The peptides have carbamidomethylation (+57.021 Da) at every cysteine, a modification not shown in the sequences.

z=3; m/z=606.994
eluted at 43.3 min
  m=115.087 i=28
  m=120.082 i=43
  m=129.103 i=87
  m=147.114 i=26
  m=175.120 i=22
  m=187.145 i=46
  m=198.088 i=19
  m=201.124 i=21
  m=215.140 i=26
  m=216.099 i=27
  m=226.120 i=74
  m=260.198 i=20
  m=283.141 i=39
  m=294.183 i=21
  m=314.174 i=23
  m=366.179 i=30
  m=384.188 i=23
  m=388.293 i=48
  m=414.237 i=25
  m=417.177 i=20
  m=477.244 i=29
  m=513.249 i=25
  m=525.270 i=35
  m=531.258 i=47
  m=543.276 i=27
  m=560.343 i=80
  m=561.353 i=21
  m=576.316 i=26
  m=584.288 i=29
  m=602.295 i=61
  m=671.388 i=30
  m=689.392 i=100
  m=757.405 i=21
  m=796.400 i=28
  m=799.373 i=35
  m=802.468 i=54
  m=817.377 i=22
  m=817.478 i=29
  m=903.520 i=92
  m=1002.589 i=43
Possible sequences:
1) PQGTFASQVTLEGDKLK [0.99]
Molecular formula: C80H131N21O27 | Matched intensity: 75% | Source protein: Electron transfer flavoprotein subunit beta (ETFB, P38117) | Location: 145-161 | Protein's organism: Homo sapiens | Stretches of unproven order: P1-Q2, S7-Q8, G13-D14
Identified fragments: 120.082: immonium F, 129.103: y1-H2O, 147.114: y1, 187.145: internal-TL-CO, 198.088: internal-SQ-H2O, 201.124: internal-VT, 215.140: internal-TL, 216.099: internal-SQ, 226.120: b2, 260.198: y2, 283.141: b3, 366.179: b4-H2O, 384.188: b4, 388.293: y3, 414.237: internal-GDKL, 513.249: b5-H2O, 531.258: b5, 560.343: y5, 584.288: b6-H2O, 602.295: b6, 689.392: y6, 799.373: b8-H2O, 802.468: y7, 903.520: y8, 1002.589: y9

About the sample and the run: The sample analysed here came from Homo sapiens. Peptides were fragmented with HCD.